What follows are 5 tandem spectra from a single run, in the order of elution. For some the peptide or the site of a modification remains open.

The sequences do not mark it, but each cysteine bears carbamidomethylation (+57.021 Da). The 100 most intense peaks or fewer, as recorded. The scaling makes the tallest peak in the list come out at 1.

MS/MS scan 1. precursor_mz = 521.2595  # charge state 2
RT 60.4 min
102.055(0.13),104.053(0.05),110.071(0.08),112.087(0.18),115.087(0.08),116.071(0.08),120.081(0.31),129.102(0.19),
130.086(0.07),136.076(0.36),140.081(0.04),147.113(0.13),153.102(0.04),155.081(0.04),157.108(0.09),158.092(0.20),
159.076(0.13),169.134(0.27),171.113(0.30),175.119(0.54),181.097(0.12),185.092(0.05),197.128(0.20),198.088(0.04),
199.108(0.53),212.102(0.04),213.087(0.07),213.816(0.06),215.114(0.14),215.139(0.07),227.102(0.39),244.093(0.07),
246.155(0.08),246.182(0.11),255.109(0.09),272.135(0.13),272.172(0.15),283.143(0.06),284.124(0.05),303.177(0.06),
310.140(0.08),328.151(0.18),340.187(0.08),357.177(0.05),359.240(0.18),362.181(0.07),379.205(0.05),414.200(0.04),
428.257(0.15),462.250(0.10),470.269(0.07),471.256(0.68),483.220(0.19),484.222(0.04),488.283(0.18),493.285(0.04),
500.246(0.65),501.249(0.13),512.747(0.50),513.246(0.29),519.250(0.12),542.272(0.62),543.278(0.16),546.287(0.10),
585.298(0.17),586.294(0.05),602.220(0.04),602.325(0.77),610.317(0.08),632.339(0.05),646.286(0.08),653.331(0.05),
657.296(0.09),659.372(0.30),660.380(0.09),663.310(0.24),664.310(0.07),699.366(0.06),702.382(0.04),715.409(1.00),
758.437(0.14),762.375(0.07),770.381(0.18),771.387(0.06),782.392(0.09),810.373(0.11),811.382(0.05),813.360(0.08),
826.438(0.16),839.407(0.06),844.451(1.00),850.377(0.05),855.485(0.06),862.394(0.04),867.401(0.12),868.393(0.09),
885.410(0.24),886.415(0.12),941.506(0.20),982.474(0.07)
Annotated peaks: y1 175.119; y3 379.205; y4 542.272; y5 657.296; y6 770.381; y7 885.410; b2 272.135; b4 500.246; b5 663.310; b6 810.373; b7 867.401; y1-H2O 157.108; y1-NH3 158.092; y2-NH3 215.114; y3-NH3 362.181; b2-NH3 255.109; b4-NH3 483.220; b5-NH3 646.286; b7-NH3 850.377; a7 839.407; precursor-NH3(2+) 512.747; immonium R-NH3 112.087; immonium F 120.081; immonium Y 136.076; b4-NH3 isotope 484.222; b4 isotope 501.249; precursor-NH3(2+) isotope 513.246; y4 isotope 543.278; b5 isotope 664.310; y6 isotope 771.387; b6 isotope 811.382; y7 isotope 886.415
Proposed sequence: RDLDYFGR 0.99

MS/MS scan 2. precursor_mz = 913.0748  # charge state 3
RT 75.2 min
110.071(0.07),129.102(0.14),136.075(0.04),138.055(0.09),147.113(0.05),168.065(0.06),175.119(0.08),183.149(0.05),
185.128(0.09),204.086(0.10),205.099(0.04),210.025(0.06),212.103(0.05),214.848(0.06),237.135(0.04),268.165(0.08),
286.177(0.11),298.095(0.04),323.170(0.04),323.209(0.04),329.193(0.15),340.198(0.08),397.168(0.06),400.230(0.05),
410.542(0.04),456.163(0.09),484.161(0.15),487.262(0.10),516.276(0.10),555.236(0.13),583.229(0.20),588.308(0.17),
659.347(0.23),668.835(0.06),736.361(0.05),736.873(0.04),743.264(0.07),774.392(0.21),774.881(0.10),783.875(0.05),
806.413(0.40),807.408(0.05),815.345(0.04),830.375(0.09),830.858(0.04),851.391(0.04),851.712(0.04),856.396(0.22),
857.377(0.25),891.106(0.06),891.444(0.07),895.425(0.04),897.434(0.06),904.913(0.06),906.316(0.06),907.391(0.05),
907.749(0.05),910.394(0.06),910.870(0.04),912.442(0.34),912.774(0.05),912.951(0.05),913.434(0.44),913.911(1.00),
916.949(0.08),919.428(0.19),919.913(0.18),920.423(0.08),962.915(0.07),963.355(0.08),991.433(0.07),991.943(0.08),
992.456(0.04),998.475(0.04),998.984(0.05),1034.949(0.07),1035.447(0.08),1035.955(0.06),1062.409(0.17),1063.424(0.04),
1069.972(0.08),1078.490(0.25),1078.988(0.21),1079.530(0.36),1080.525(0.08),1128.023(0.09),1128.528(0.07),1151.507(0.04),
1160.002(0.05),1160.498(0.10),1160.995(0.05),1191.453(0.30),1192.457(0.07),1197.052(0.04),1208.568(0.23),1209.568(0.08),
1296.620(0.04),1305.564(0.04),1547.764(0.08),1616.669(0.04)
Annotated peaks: y1 147.113; y10 1208.568; y17(2+) 919.428; y18(2+) 962.915; y19(2+) 991.433; y20(2+) 1034.949; y21(2+) 1078.490; y22(2+) 1160.002; b2 185.128; b3 286.177; y1-H2O 129.102; y17-H2O(2+) 910.394; y21-NH3(2+) 1069.972; y22-NH3(2+) 1151.507; b3-H2O 268.165; immonium Y 136.075; y19(2+) isotope 991.943; y20(2+) isotope 1035.447; y20(2+) 2nd isotope 1035.955; y21(2+) isotope 1078.988; y22(2+) isotope 1160.498; y22(2+) 2nd isotope 1160.995; y10 isotope 1209.568
Proposed sequence: LATMYSSGSPEGGSDSSENRGEFLEK isolated at M+2 0.90

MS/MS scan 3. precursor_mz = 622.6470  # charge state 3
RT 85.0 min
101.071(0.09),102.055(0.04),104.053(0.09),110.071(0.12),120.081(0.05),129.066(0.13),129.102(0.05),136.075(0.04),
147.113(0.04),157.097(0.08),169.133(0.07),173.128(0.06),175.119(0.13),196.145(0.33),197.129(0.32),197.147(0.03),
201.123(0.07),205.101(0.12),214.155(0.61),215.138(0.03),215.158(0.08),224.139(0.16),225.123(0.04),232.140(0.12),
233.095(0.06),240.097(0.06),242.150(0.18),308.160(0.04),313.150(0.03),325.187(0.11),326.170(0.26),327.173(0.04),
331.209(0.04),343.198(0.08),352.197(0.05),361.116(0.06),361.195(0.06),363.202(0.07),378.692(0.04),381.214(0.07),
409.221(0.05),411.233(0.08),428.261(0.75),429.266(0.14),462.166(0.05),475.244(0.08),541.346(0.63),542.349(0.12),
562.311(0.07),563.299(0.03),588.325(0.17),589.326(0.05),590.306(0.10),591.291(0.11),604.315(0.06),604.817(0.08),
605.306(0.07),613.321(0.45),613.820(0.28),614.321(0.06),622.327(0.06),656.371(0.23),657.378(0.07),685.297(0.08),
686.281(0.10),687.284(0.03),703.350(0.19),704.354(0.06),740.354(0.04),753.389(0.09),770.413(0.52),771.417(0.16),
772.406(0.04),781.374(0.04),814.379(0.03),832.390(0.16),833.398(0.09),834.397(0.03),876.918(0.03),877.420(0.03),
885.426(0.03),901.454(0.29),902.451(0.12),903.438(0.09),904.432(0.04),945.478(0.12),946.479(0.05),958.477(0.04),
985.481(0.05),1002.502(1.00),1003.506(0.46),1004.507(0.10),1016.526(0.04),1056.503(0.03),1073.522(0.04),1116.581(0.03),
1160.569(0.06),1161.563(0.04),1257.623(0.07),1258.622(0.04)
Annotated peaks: y1 175.119; y2 361.195; y3 475.244; y4 588.325; y5 703.350; y6 832.390; y7 945.478; y8 1073.522; y9 1160.569; y10 1257.623; y6-H2O 814.379; y8-NH3 1056.503; b2-NH3 240.097; b5-H2O 590.306; b5-NH3 591.291; b8-NH3 903.438; b9-NH3 1016.526; a1 101.071; immonium E 102.055; immonium H 110.071; y4 isotope 589.326; y5 isotope 704.354; y6 isotope 833.398; y6 2nd isotope 834.397; y7 isotope 946.479; y9 isotope 1161.563; y10 isotope 1258.622
Proposed sequence: QQTLHPSQLEDINWR isolated at M+1 0.99

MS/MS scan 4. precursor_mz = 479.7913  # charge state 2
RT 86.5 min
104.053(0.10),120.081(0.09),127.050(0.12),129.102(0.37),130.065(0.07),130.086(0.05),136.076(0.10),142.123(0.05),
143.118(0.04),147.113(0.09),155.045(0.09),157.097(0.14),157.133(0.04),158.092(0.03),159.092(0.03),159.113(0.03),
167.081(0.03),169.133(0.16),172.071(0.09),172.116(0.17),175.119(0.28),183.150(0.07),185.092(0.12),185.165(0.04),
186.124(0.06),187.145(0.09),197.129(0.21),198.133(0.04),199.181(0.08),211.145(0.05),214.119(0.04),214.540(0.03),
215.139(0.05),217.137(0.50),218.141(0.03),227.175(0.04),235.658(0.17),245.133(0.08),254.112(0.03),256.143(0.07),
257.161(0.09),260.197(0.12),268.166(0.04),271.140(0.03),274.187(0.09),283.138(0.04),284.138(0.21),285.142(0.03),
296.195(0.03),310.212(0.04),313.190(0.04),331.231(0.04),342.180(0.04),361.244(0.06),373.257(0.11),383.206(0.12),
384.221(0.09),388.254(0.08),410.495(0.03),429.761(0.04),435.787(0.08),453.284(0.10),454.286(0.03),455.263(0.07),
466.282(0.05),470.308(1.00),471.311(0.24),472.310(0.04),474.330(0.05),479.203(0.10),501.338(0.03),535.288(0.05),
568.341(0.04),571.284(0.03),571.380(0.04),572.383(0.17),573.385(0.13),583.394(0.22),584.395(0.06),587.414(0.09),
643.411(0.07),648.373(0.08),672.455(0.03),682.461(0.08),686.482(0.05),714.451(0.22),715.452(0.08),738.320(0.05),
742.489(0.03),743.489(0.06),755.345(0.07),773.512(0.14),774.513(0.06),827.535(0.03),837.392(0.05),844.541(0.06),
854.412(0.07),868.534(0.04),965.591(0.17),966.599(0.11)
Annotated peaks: y1 147.113; y2 260.197; y3 331.231; y4 388.254; y5 501.338; y6 572.383; y7 643.411; y8 714.451; y9 827.535; b2 245.133; y1-H2O 129.102; y1-NH3 130.086; a2 217.137; immonium M 104.053; a2 isotope 218.141; y6 isotope 573.385; y8 isotope 715.452
Proposed sequence: MIAAALGALK 0.99

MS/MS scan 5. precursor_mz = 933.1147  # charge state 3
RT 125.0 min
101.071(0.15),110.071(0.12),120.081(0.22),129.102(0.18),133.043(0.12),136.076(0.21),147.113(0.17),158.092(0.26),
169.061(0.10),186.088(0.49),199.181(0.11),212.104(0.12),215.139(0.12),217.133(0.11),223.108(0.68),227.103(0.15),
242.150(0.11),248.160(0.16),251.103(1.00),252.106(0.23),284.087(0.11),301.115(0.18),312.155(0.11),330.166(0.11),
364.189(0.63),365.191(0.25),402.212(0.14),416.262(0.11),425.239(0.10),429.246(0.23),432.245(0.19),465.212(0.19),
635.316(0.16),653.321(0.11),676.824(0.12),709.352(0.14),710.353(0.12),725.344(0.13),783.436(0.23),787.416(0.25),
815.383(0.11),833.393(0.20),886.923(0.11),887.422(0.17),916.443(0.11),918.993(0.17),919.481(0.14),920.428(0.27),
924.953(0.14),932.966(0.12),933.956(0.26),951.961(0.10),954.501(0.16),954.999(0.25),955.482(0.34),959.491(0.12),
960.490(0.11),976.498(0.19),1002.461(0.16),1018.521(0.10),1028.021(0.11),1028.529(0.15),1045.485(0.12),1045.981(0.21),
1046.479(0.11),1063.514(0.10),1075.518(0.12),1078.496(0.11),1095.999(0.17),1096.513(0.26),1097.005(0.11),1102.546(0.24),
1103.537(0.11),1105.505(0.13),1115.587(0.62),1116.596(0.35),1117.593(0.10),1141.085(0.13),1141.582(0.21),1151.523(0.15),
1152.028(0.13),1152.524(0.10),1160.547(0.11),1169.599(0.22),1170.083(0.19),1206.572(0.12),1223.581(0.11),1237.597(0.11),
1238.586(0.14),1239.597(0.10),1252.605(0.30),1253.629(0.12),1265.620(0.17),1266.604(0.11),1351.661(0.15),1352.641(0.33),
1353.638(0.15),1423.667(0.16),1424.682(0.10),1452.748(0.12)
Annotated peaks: y1 147.113; y2 248.160; y6 709.352; y8 959.491; y10 1237.597; y15(2+) 886.923; y18(2+) 1045.485; y19(2+) 1095.999; b2 251.103; b3 364.189; y1-H2O 129.102; y20-NH3(2+) 1151.523; b19-H2O(2+) 1078.496; a2 223.108; immonium Q 101.071; immonium H 110.071; immonium C(cam) 133.043; immonium Y 136.076; b2 isotope 252.106; b3 isotope 365.191; y6 isotope 710.353; y15(2+) isotope 887.422; y8 isotope 960.490; y18(2+) isotope 1045.981; y18(2+) 2nd isotope 1046.479; y20-NH3(2+) isotope 1152.028; y20-NH3(2+) 2nd isotope 1152.524
Proposed sequence: SYLLQTSTESGYN(+0.98)LYDHLSTCLTK isolated at M+2 0.75 or SYLLQTSTESGYNLYDHLSTCLTK isolated at M+3 0.10

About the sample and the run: The sample derives from Dreissena rostriformis bugensis. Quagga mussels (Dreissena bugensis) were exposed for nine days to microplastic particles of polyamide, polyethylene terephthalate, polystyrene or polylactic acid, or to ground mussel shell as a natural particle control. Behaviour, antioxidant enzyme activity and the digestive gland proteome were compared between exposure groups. Sample conditions: material: digestive gland. Peptides were produced with trypsin as the protease. Acquired on Q Exactive HF-X.